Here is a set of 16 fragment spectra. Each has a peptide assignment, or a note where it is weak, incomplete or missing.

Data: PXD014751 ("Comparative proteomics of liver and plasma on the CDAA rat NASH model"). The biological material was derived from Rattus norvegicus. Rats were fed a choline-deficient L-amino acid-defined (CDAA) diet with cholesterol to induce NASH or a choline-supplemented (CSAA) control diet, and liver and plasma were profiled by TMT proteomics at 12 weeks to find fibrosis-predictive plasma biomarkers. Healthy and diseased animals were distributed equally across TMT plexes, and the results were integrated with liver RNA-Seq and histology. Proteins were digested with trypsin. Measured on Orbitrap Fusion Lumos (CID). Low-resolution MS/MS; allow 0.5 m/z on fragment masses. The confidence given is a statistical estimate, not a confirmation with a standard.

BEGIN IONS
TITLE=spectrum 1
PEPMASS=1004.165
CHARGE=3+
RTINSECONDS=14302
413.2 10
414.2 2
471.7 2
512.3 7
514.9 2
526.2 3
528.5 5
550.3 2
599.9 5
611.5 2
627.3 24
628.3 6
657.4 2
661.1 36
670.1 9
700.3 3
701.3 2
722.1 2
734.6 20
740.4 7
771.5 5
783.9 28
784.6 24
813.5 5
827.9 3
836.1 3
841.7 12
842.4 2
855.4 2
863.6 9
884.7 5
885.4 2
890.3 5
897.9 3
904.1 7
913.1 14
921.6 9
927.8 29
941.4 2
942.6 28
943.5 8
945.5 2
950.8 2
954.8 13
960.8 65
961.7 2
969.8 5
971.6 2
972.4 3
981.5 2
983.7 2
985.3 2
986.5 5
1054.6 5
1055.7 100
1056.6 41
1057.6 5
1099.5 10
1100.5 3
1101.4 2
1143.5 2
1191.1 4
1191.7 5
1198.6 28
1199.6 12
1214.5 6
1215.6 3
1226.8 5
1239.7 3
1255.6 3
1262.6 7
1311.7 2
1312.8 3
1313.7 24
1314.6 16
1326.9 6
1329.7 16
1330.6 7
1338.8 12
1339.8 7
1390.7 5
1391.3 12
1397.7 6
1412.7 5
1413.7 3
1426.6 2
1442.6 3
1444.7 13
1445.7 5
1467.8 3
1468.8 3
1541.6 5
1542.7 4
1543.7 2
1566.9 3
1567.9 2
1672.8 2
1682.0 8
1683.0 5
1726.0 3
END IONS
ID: [TMT6plex]-QVQDLELPSVEVDPC[Carbamidomethyl]GDAQAAAEGAVL, 0.90
Identified fragments:
mz,ion
661.1,b10-H2O++
670.1,b10++
734.6,b11++
783.9,b12++
813.5,b5+
841.7,b13++
942.6,b6+
943.5,b6+ iso1
960.8,b15-H2O++ or b26+++
1054.6,y12-H2O+
1055.7,b7+
1056.6,b7+ iso1
1226.8,b21++
1239.7,b9+
1326.9,b23++
1329.7,y14+
1330.6,y14+ iso1
1338.8,b10+
1339.8,b10+ iso1
1426.6,y15-H2O+
1444.7,y15+
1445.7,y15+ iso1
1467.8,b11+
1468.8,b11+ iso1
1566.9,b12+
1567.9,b12+ iso1
1672.8,y17+
1682.0,b13+
1683.0,b13+ iso1

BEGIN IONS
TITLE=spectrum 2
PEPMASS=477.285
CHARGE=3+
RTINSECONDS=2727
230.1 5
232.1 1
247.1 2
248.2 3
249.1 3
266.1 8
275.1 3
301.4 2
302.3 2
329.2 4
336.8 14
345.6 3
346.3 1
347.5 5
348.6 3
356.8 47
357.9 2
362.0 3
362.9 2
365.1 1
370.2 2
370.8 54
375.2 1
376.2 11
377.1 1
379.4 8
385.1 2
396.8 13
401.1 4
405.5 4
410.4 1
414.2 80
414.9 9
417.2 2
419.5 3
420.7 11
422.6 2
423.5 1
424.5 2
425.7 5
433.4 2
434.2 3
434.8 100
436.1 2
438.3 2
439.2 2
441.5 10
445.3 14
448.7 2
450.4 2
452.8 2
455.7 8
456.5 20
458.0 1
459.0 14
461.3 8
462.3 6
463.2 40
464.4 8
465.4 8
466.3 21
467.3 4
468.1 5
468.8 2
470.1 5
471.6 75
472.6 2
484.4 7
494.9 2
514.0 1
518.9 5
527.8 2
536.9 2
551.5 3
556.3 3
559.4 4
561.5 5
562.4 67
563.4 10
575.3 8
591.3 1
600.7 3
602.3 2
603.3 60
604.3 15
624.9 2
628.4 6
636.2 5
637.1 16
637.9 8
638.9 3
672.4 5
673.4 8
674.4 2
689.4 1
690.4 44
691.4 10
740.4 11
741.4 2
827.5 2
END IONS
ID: [TMT6plex]-VHHHQVSK[TMT6plex], 0.99
Identified fragments:
mz,ion
329.2,b1+
336.8,y4-H2O++
370.8,b4++
376.2,y1+
377.1,y1+ iso1
414.2,y5++
434.8,b5++
438.3,a2+
445.3,y2-H2O+
463.2,y2+
464.4,y2+ iso1
466.3,b2+
467.3,b2+ iso1
471.6,precursor-H2O+++
527.8,b7++
562.4,y3+
563.4,y3+ iso1
575.3,a3+
603.3,b3+
604.3,b3+ iso1
690.4,y4+
691.4,y4+ iso1
740.4,b4+
741.4,b4+ iso1

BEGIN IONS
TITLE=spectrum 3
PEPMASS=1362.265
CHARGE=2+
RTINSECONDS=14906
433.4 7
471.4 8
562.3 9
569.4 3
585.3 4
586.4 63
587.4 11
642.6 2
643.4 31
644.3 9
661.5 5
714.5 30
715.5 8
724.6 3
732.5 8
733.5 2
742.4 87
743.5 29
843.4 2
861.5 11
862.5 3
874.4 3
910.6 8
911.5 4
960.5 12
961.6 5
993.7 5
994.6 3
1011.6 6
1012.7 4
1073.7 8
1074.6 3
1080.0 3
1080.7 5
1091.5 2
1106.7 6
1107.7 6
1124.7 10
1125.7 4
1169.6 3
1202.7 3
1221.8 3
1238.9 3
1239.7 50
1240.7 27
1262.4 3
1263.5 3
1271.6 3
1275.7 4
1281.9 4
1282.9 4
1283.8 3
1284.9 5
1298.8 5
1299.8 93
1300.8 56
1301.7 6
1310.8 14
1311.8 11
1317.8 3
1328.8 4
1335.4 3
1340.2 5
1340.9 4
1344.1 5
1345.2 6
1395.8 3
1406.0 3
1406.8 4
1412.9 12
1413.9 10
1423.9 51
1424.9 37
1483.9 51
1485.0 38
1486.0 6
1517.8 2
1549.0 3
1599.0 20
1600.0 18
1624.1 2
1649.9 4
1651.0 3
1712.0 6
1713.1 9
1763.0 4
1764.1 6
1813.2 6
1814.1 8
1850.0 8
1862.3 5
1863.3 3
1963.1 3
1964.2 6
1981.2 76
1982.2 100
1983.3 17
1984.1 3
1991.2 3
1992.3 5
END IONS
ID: [TMT6plex]-QLDGVPATIDALPEIVEAVEGK[TMT6plex] as its M+1 isotope, 0.99
Identified fragments:
mz,ion
433.4,y2+
471.4,b2+
562.3,y3+
569.4,b3-NH3+
586.4,b3+
587.4,b3+ iso1
643.4,b4+
644.3,b4+ iso1
661.5,y4+
714.5,a5+ or y5-H2O+
724.6,b5-H2O+
732.5,y5+
733.5,y5+ iso1
742.4,b5+
743.5,b5+ iso1
843.4,y6-H2O+
861.5,y6+
862.5,y6+ iso1
910.6,b7+
911.5,b7+ iso1
960.5,y7+
961.6,y7+ iso1
993.7,b8-H2O+
1011.6,b8+
1012.7,b8+ iso1
1073.7,y8+
1074.6,y8+ iso1
1106.7,b9-H2O+
1124.7,b9+
1125.7,b9+ iso1
1202.7,y9+
1221.8,b10-H2O+
1239.7,b10+
1240.7,b10+ iso1
1281.9,y10-H2O+
1299.8,y10+
1300.8,y10+ iso1
1310.8,b11+
1311.8,b11+ iso1
1406.0,b12-H2O+
1406.8,b12-NH3+
1412.9,y11+
1413.9,y11+ iso1
1423.9,b12+
1424.9,b12+ iso1
1483.9,y12+
1485.0,y12+ iso1
1599.0,y13+
1600.0,y13+ iso1
1649.9,b14+
1651.0,b14+ iso1
1712.0,y14+
1763.0,b15+
1813.2,y15+
1814.1,y15+ iso1
1964.2,y17-NH3+
1981.2,y17+
1982.2,y17+ iso1
1991.2,b17+

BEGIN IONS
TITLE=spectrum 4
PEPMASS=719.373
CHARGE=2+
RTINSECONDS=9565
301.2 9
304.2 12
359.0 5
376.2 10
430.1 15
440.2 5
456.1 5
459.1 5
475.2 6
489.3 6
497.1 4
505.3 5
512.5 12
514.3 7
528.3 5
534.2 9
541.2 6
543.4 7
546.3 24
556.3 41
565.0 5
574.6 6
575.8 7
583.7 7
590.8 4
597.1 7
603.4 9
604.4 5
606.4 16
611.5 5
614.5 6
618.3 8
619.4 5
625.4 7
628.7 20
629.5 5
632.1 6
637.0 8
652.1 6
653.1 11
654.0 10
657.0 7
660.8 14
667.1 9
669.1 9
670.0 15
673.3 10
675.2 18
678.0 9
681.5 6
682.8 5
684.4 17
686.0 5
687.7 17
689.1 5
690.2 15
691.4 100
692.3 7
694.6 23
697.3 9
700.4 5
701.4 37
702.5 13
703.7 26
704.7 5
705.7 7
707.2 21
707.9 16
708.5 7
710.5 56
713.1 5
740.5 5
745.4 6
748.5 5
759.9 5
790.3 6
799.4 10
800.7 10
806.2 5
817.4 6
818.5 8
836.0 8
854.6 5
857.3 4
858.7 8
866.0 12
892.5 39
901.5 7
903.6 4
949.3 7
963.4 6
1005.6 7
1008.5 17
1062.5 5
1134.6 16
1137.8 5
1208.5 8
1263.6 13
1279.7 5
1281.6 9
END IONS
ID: [TMT6plex]-AELFSDLEER, 0.99
Identified fragments:
mz,ion
301.2,b1+
304.2,y2+
430.1,b2+
528.3,y4-H2O+
543.4,b3+
546.3,y4+
690.2,b4+
710.5,precursor-H2O++
892.5,b6+
1005.6,b7+
1008.5,y8+
1134.6,b8+
1263.6,b9+

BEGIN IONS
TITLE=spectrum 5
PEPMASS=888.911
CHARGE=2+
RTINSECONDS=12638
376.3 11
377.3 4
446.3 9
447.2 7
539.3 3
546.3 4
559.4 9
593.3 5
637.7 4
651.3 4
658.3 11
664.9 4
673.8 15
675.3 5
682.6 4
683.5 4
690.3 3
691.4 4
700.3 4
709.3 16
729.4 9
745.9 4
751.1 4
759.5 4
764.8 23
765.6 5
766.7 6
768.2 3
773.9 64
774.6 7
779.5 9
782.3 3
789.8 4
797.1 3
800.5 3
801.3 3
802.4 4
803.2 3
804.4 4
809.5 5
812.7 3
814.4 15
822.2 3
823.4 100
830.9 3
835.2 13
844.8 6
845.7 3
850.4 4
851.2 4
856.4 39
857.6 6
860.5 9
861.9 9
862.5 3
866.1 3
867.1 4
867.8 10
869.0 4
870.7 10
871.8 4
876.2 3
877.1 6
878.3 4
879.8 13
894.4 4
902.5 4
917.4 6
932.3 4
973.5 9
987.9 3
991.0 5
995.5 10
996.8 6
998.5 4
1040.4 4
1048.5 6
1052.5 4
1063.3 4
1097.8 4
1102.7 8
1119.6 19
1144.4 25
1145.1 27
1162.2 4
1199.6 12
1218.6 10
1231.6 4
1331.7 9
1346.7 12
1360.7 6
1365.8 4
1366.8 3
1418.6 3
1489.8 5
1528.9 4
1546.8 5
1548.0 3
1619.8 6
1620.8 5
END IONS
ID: [TMT6plex]-ESFGEDTGFM[Oxidation]AEVL, 0.90
Identified fragments:
mz,ion
446.3,b2+
593.3,b3+
779.5,b5+
879.8,precursor-H2O++
894.4,b6+
995.5,b7+
998.5,y9+
1052.5,b8+
1199.6,b9+
1331.7,y12+
1346.7,b10+
1418.6,y13+
1546.8,b12+
1548.0,b12+ iso1

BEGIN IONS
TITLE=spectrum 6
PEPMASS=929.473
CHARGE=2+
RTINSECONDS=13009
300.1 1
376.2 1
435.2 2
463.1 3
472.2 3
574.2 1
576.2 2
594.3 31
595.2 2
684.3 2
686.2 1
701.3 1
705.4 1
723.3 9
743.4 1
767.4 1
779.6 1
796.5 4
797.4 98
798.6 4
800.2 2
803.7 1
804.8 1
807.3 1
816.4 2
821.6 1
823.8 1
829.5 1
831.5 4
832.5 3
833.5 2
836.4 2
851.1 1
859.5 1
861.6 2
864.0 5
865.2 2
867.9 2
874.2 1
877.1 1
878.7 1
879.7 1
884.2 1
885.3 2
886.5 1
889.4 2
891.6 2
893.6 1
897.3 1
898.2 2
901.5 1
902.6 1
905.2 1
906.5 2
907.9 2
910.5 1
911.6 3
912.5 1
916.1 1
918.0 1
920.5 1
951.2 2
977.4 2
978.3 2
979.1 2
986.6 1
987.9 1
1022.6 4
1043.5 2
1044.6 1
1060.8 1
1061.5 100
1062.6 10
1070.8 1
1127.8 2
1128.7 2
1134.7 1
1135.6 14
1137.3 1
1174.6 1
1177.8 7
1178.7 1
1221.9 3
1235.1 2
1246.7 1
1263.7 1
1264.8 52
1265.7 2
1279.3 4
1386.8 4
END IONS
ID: [TMT6plex]-QNPDIPQLEPSDYL, 0.90
Identified fragments:
mz,ion
472.2,b2+
594.3,y5+
595.2,y5+ iso1
723.3,y6+
797.4,b5+
798.6,b5+ iso1
836.4,y7+
1022.6,b7+
1061.5,y9+
1062.6,y9+ iso1
1135.6,b8+
1264.8,b9+
1265.7,b9+ iso1
1386.8,y12+

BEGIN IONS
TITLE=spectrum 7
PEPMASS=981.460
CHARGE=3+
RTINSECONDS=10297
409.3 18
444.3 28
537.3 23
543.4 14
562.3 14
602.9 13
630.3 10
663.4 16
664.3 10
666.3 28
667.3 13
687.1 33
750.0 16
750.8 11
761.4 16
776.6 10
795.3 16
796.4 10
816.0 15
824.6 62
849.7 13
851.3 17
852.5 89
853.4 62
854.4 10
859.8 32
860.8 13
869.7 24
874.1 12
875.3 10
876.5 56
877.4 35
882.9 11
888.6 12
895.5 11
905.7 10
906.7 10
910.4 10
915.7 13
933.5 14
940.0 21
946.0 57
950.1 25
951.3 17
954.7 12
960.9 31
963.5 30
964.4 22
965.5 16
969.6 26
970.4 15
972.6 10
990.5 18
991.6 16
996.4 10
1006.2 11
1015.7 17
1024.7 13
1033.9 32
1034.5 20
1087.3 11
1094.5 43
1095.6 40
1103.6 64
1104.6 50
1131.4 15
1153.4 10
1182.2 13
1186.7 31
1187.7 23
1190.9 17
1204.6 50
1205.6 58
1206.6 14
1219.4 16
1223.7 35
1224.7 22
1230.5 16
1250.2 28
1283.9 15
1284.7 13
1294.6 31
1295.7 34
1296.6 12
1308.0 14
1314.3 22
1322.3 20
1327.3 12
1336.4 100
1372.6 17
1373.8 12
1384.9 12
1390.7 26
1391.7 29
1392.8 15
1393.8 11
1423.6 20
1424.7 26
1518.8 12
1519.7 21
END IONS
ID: [TMT6plex]-VDVSMDGGLTWQ[Deamidated]EAELEGEEQHPR, 0.65; [TMT6plex]-VDVSMDGGLTWQEAELEGEEQ[Deamidated]HPR, 0.10; [TMT6plex]-VDVSMDGGLTWQEAELEGEEQHPR as its M+1 isotope, 0.05; something unlisted, 0.20
Identified fragments for the leading candidate:
mz,ion
409.3,y3+
444.3,b2+
537.3,y4+
543.4,b3+
630.3,b4+
666.3,y5+
667.3,y5+ iso1
761.4,b5+
795.3,y6+
796.4,y6+ iso1
852.5,y7+
853.4,y7+ iso1
876.5,b6+
877.4,b6+ iso1
933.5,b7+
990.5,b8+
1033.9,y18++
1094.5,y9+
1103.6,b9+
1104.6,b9+ iso1
1204.6,b10+
1223.7,y10+
1224.7,y10+ iso1
1250.2,y22++
1294.6,y11+
1308.0,y23++
1336.4,b22++
1384.9,b23++
1390.7,b11+
1423.6,y12+
1519.7,b12+

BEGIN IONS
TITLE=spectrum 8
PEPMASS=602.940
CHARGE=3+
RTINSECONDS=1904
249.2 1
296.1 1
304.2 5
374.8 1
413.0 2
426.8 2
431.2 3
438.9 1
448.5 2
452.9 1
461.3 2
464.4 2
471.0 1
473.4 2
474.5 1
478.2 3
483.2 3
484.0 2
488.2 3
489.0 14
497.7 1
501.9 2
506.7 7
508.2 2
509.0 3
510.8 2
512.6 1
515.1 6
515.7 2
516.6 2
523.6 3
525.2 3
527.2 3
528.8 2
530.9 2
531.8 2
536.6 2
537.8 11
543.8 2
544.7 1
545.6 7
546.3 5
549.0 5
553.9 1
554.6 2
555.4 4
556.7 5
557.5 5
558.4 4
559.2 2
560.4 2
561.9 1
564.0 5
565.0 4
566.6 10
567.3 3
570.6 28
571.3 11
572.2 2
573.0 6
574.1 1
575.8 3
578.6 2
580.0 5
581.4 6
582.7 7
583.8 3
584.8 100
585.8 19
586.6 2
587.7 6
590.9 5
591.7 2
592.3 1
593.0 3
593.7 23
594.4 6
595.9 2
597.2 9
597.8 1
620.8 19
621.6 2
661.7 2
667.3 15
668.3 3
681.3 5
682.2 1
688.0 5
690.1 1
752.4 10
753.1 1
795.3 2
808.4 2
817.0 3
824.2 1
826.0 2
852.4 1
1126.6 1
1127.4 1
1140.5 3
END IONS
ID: [TMT6plex]-AQHN[Deamidated]GNC[Carbamidomethyl]QPHEER, 0.75; [TMT6plex]-AQ[Deamidated]HNGNC[Carbamidomethyl]QPHEER, 0.10; something unlisted, 0.15
The doubt is over which residue is modified.
Identified fragments for the leading candidate:
mz,ion
304.2,y2+
426.8,b6++
564.0,y9++
566.6,b3+
570.6,y4+
597.2,precursor-H2O+++
667.3,y5+
668.3,y5+ iso1
688.0,b10++
752.4,b11++
817.0,b12++

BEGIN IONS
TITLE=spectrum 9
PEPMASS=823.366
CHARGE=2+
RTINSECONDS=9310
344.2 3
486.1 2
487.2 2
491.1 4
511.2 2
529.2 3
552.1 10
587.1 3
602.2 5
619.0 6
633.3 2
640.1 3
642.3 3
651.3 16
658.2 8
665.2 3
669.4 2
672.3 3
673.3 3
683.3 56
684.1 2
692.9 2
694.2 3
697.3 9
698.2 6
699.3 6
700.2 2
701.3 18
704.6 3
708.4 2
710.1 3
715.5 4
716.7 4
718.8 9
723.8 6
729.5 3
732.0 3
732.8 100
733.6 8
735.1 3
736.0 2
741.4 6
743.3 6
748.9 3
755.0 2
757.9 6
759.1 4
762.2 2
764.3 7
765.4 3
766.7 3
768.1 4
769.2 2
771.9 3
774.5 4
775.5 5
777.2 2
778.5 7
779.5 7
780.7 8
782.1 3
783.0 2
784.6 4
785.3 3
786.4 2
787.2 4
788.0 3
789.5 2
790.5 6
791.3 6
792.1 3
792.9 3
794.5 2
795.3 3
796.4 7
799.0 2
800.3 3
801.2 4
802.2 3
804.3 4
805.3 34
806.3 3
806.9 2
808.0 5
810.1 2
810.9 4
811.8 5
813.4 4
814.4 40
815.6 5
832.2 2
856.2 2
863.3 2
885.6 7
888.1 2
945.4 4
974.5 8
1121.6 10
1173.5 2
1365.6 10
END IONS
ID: [TMT6plex]-AGDEVIC[Carbamidomethyl]M[Oxidation]DEVY, 0.99
Identified fragments:
mz,ion
602.2,b4+
672.3,y5+
683.3,b5-H2O+
701.3,b5+
796.4,b6-H2O+
832.2,y6+
945.4,y7+
974.5,b7+
1121.6,b8+
1365.6,b10+

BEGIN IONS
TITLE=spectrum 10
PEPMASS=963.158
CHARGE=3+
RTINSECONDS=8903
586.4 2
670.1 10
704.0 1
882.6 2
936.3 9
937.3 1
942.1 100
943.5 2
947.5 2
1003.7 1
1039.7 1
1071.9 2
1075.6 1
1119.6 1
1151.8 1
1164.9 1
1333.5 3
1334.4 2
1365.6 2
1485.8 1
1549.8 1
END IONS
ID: [TMT6plex]-NSEGEAEELM[Oxidation]VDNWRPAQPLK[TMT6plex], 0.90
Identified fragments:
mz,ion
670.1,y9++
882.6,y6+
1075.6,b8+
1549.8,b12+

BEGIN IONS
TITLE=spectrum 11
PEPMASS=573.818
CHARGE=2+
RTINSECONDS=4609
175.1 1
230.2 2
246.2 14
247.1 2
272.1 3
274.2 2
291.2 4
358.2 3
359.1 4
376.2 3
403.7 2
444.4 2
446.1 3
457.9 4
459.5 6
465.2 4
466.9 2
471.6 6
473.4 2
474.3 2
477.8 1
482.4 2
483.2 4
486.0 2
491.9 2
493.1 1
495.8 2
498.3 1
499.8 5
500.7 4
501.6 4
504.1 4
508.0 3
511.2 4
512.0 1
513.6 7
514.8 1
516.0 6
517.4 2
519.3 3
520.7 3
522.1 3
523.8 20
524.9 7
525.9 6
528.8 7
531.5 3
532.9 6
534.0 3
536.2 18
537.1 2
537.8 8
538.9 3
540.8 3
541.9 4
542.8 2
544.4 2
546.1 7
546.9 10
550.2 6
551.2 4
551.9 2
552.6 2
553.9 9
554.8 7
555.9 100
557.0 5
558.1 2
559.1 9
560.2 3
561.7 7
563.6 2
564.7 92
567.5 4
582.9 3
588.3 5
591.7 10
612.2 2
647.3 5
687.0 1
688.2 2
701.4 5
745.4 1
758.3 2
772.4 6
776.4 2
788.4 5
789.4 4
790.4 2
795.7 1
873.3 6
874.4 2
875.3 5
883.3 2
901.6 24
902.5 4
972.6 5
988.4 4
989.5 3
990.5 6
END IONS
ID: [TMT6plex]-QTELAEAR, 0.99
Identified fragments:
mz,ion
246.2,y2+
559.1,y5+
564.7,precursor-H2O++
588.3,b3+
701.4,b4+
901.6,b6+
902.5,b6+ iso1
972.6,b7+

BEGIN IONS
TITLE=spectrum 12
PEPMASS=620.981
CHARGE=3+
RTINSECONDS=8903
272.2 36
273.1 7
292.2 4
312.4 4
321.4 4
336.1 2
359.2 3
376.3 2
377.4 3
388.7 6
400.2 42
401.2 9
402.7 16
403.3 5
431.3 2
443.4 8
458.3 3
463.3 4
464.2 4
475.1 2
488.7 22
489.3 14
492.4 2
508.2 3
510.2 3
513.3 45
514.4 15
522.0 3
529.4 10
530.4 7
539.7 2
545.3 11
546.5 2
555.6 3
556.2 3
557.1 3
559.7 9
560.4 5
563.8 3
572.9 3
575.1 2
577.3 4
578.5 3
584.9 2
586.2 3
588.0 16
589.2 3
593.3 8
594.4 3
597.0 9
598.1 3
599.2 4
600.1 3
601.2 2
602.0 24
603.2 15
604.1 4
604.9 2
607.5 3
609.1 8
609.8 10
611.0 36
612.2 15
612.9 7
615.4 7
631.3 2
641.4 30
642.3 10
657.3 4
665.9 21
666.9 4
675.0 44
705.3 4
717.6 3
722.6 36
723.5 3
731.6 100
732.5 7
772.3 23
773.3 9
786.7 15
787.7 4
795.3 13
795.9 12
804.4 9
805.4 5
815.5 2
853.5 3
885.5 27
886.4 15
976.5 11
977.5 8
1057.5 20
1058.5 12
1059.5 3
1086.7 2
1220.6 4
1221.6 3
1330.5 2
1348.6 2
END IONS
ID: [TMT6plex]-YYTDLN[Deamidated]GYQIQPR, 0.98
Identified fragments:
mz,ion
272.2,y2+
400.2,y3+
401.2,y3+ iso1
402.7,y6++
488.7,y8++
513.3,y4+
514.4,y4+ iso1
529.4,b7++
545.3,y9++
611.0,b8++
641.4,y5+
642.3,y5+ iso1
657.3,b3+
665.9,b9-H2O++
675.0,b9++
722.6,b10-H2O++
731.6,b10++
772.3,b4+
773.3,b4+ iso1
786.7,b11-H2O++
795.3,b11++
804.4,y6+
805.4,y6+ iso1
885.5,b5+
886.4,b5+ iso1
976.5,y8+
977.5,y8+ iso1
1057.5,b7+
1058.5,b7+ iso1
1220.6,b8+
1221.6,b8+ iso1
1348.6,b9+

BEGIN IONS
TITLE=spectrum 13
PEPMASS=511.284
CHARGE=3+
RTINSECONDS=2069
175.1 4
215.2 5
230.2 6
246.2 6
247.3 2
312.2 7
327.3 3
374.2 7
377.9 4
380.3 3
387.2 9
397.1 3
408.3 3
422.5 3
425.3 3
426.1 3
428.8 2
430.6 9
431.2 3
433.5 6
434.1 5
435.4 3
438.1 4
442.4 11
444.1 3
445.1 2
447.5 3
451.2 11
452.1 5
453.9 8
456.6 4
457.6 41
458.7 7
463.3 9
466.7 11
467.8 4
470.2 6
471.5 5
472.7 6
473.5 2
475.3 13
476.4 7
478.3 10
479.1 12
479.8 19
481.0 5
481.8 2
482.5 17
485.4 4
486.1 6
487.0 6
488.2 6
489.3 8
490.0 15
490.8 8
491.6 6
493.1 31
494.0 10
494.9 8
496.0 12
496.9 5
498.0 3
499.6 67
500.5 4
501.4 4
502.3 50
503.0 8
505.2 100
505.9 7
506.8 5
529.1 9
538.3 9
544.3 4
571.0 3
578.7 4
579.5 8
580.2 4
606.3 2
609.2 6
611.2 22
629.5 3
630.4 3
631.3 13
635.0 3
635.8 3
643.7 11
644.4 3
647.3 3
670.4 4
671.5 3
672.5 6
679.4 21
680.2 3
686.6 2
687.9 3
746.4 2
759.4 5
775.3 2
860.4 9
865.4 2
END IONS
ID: K[TMT6plex]VSQTQEQQAR, 0.95
Identified fragments:
mz,ion
175.1,y1+
246.2,y2+
374.2,y3+
387.2,b5++
430.6,y7++
442.4,b6-H2O++
451.2,b6++
457.6,b2+
458.7,b2+ iso1
502.3,y4+
505.2,precursor-H2O+++
538.3,y9++
544.3,b3+
631.3,y5+
643.7,b9++
672.5,b4+
679.4,b10++
759.4,y6+
860.4,y7+

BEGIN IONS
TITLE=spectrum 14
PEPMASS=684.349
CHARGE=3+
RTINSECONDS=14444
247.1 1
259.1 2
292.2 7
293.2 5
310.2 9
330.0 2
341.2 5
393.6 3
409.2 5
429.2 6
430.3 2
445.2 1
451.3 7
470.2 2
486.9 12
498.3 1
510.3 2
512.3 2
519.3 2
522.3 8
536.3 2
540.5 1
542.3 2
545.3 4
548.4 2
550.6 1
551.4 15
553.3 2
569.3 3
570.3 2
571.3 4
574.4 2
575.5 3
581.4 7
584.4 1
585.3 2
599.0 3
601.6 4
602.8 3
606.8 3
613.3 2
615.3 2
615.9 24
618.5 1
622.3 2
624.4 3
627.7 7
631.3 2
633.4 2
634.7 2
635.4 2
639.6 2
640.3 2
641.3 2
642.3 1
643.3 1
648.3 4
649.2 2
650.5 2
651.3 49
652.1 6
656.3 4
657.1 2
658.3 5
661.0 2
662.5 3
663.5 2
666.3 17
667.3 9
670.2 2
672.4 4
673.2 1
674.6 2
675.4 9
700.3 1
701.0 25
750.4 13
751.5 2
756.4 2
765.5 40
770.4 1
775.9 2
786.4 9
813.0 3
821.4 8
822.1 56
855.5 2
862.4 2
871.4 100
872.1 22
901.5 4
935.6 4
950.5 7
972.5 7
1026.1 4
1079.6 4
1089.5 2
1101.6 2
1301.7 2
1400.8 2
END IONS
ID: [TMT6plex]-TVDLQDAEEAVELVQY, 0.99
Identified fragments:
mz,ion
292.2,y2-H2O+
310.2,y2+
409.2,y3+
486.9,b7++
522.3,y4+
542.3,b8-H2O++
545.3,b3+
551.4,b8++
606.8,b9-H2O++
615.9,b9++
640.3,b4-H2O+
651.3,y5+
658.3,b4+
701.0,b11++
750.4,y6+
751.5,y6+ iso1
765.5,b12++
786.4,b5+
821.4,y7+
822.1,b13++
871.4,b14++
901.5,b6+
935.6,b15++
950.5,y8+
972.5,b7+
1079.6,y9+
1101.6,b8+
1400.8,b11+

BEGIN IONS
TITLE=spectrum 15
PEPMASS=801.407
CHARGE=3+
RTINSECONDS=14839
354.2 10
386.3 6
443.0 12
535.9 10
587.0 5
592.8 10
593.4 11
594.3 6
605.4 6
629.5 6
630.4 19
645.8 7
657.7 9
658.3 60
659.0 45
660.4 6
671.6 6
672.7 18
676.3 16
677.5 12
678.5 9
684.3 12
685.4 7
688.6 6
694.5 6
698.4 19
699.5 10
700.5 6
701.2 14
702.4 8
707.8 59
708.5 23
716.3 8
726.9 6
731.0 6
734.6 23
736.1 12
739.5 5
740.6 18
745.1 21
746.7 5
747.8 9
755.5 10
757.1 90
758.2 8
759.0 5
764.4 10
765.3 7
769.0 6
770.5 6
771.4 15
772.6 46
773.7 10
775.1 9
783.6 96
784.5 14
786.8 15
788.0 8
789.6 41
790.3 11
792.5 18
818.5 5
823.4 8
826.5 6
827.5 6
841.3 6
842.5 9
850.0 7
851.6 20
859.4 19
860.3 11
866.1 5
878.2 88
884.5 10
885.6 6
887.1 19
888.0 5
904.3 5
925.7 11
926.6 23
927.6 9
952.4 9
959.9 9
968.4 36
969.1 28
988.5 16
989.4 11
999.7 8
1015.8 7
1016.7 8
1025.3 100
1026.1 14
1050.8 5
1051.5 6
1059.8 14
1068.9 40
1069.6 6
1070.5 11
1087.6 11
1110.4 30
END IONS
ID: [TMT6plex]-SGLGQVIDANMVEGTAYLSTF, 0.90
Identified fragments:
mz,ion
354.2,y3+
630.4,y5+
658.3,b11++
701.2,y6+
702.4,y6+ iso1
707.8,b12++
771.4,b6+
772.6,b13++
851.6,b15++
859.4,y8+
860.3,y8+ iso1
878.2,b16-H2O++
884.5,b7+
885.6,b7+ iso1
887.1,b16++
968.4,b17++
988.5,y9+
989.4,y9+ iso1
999.7,b8+
1025.3,b18++
1068.9,b19++
1070.5,b9+
1087.6,y10+

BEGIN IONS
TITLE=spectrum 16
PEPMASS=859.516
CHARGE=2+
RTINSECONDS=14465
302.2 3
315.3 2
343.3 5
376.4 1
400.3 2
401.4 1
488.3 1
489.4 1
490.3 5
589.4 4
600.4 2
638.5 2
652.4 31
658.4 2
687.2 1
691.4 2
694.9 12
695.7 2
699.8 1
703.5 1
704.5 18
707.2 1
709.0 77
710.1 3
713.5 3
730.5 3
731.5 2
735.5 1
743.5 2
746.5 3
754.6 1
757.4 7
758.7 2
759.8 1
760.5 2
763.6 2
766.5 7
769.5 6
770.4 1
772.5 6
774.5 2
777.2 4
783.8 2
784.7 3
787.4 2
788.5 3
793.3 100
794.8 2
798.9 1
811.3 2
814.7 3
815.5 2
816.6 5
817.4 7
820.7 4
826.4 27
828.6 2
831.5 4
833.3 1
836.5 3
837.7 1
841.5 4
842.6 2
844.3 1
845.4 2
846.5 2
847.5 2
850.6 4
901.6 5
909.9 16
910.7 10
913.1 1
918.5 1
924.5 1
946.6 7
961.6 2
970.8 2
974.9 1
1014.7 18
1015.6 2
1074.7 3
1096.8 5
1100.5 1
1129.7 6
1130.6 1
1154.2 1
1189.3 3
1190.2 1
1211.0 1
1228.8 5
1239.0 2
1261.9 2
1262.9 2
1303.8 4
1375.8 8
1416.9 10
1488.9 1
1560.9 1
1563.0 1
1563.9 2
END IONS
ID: [TMT6plex]-IFVDIEK[TMT6plex]LPW, 0.99
Identified fragments:
mz,ion
302.2,y2+
343.3,b1+
490.3,b2+
589.4,b3+
652.4,b7++
704.5,b4+
709.0,b8++
772.5,y4+
817.4,b5+
850.6,precursor-H2O++
901.6,y5+
946.6,b6+
1014.7,y6+
1015.6,y6+ iso1
1129.7,y7+
1130.6,y7+ iso1
1228.8,y8+
1303.8,b7+
1375.8,y9+
1416.9,b8+